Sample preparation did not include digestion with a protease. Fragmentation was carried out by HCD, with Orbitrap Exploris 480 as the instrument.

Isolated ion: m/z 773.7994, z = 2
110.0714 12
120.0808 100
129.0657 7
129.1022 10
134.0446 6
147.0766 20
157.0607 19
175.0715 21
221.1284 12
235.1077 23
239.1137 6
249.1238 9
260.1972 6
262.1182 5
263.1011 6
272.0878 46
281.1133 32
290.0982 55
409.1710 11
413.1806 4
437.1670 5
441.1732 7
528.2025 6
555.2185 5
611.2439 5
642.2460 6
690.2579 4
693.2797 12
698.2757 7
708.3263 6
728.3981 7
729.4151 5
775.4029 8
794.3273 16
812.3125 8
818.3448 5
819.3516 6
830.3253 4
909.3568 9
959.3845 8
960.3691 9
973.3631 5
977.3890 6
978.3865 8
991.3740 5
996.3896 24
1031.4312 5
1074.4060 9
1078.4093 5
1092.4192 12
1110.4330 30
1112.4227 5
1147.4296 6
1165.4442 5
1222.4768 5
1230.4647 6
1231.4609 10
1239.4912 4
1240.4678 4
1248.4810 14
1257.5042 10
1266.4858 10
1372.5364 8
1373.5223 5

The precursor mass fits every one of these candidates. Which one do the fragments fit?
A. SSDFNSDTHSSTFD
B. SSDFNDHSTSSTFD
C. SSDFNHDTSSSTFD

A
Matched b and y ions by option: 16 for A, 13 for B and 13 for C.

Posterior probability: 99%
Marked peaks: 120.0808 Imm-F; 290.0982 b3; 272.0878 b3-H2O; 281.1133 y2; 1110.4330 y10; 996.3896 y9; 175.0715 b2; 147.0766 a2; 157.0607 b2-H2O; 794.3273 y7; 1248.4810 b12-H2O; 693.2797 y6; 221.1284 internal TF-CO; 110.0714 Imm-H; 1092.4192 y10-H2O; 409.1710 a4; 1257.5042 y11; 1266.4858 b12; 249.1238 internal TF; 909.3568 y8; 978.3865 y9-H2O; 1372.5364 y12; 441.1732 internal SDTH; 698.2757 b13-H2O 2+; 1147.4296 b11-H2O; 263.1011 y2-H2O; 239.1137 internal TH; 134.0446 y1; 262.1182 internal FN; 437.1670 b4; 991.3740 b9; 1165.4442 b11; 1078.4093 b10; 973.3631 b9-H2O; 1239.4912 y11-H2O; 1240.4678 y11-NH3; 413.1806 internal THSS